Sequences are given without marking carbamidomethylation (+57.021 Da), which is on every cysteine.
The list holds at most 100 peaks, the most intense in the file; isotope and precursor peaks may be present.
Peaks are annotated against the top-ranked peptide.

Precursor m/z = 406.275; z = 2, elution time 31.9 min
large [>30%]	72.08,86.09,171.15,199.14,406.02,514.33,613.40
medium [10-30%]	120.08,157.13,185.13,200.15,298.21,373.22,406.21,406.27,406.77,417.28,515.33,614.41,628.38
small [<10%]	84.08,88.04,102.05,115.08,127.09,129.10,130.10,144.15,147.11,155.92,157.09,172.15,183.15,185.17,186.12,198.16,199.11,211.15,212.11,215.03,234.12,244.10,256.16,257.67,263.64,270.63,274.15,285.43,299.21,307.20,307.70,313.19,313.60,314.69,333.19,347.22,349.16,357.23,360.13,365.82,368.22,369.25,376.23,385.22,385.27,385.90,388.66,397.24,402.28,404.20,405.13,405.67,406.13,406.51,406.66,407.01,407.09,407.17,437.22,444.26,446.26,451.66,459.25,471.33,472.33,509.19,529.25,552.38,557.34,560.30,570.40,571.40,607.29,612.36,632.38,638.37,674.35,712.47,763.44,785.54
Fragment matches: [(72.08, "imm. V"), (84.08, "imm. K-NH3"), (147.11, "y1"), (171.15, "a2"), (172.15, "a2 isotope"), (199.14, "b2"), (200.15, "b2 isotope"), (257.67, "y4 2+"), (298.21, "b3"), (299.21, "b3 isotope"), (307.20, "y5 2+"), (406.27, "precursor 2+"), (417.28, "y3"), (514.33, "y4"), (515.33, "y4 isotope"), (613.40, "y5"), (614.41, "y5 isotope"), (712.47, "y6")]
Candidates, best first: {"VVVPK(carb)VK": "good"}
PTMs: carbamylation on K5; Chemical formula: C38H70N10O9; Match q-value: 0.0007

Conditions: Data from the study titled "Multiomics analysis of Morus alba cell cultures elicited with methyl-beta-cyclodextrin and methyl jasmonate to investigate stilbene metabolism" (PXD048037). Sample: Morus alba. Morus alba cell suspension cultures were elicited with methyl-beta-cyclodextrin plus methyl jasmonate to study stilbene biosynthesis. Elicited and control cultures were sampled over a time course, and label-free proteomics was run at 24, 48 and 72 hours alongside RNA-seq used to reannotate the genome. Sample conditions: material: suspension culture cells; extract: total protein, phenol extraction, tryptic digest. Proteins were proteolysed with trypsin. The fragmentation method was CID, and the measurements were made on 6550 iFunnel Q-TOF LC/MS.